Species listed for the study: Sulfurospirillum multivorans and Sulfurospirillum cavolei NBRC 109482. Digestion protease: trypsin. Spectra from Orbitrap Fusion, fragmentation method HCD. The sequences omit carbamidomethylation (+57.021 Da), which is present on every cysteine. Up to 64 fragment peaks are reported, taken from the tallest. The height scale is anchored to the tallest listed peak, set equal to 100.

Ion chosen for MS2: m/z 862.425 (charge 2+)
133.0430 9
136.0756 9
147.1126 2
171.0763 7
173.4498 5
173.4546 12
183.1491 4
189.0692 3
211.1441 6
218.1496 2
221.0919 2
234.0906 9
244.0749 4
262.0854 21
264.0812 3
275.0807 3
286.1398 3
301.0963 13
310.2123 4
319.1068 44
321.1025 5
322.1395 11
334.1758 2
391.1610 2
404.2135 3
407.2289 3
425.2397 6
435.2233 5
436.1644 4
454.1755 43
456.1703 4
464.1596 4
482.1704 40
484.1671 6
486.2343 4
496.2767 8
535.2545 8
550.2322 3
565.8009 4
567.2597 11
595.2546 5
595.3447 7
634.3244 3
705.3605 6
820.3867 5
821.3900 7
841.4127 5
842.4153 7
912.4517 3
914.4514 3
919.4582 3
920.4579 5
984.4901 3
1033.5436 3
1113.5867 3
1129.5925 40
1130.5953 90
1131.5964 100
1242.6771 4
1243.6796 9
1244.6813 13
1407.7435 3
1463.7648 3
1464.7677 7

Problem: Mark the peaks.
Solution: 133.0430 a1 | 136.0756 imm(Y) | 147.1126 y1 | 218.1496 y2 | 234.0906 a2 | 244.0749 b2-18 | 262.0854 b2 | 286.1398 internal-VDA | 301.0963 b3-18 | 310.2123 internal-PLV | 319.1068 b3 | 322.1395 internal-TGY | 334.1758 internal-GYI | 404.2135 y4 | 425.2397 internal-PLVD | 435.2233 internal-TGYI | 454.1755 a4 | 464.1596 b4-18 | 482.1704 b4 | 496.2767 internal-PLVDA | 535.2545 y5 | 567.2597 a5 | 595.2546 b5 | 595.3447 internal-PLVDAV | 634.3244 y6 | 705.3605 y7 | 820.3867 y8 | 919.4582 y9 | 1129.5925 y11 | 1242.6771 y12

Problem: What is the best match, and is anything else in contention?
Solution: CTGYIPLVDAVMDAAK
Conf.: confident, 99%

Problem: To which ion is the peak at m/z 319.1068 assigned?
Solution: m/z 319.1068 is due to b3, that is, the first 3 residues (CTG), charge 1+.

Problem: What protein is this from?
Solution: Aldehyde oxidoreductase (SMUL_2101, A0AA86AMD8, Sulfurospirillum multivorans), residues 139 to 154.

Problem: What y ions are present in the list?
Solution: y1, y2, y4, y5, y6, y7, y8, y9, y11 and y12.

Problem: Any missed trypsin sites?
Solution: None.